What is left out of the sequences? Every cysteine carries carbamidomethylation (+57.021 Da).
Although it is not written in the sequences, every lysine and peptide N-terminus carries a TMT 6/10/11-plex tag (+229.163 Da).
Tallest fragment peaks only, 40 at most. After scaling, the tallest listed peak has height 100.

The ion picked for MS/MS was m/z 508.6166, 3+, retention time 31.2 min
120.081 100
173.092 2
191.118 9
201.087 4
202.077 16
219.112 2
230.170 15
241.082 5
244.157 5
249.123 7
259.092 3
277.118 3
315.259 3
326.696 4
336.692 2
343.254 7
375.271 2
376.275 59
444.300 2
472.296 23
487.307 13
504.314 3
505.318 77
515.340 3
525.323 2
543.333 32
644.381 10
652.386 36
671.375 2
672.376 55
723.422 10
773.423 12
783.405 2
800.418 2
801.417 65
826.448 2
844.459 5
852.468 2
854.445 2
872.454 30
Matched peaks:
376.275 y1 +K
505.318 y2 +E
652.386 y3 +F
326.696 y3^2+
723.422 y4 +A
852.468 y5 +E
343.254 b1 +L
472.296 b2 +E
543.333 b3 +A
672.376 b4 +E
801.417 b5 +E
872.454 b6 +A
487.307 y2-H2O
244.157 y2-H2O^2+
525.323 b3-H2O
783.405 b5-H2O
854.445 b6-H2O
315.259 a1
444.300 a2
515.340 a3
644.381 a4
773.423 a5
844.459 a6
173.092 EA-CO internal
191.118 AF-CO internal
201.087 EA internal
219.112 AF internal
241.082 EE-H2O internal
249.123 FE-CO internal
259.092 EE internal
277.118 FE internal
120.081 imm F
230.170 cleaved tag
Call: LEAEEAFEK, 0.99
Mods: only the fixed ones
Formula: C63[13C]8H112N12[15N]2O22
Monoisotopic mass: 1522.8285 Da
Explained intensity: 96%
Bonds covered: 8 of 8
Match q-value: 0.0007

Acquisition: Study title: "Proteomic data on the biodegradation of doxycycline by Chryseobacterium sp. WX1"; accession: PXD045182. The sample derives from Chryseobacterium sp. P567. Recorded for this sample: strain: WX1; material: cells; time: 24 h; medium: doxycycline degradation medium. Protease: trypsin. The measurements used Orbitrap Exploris 480 as the mass spectrometer and HCD for fragmentation.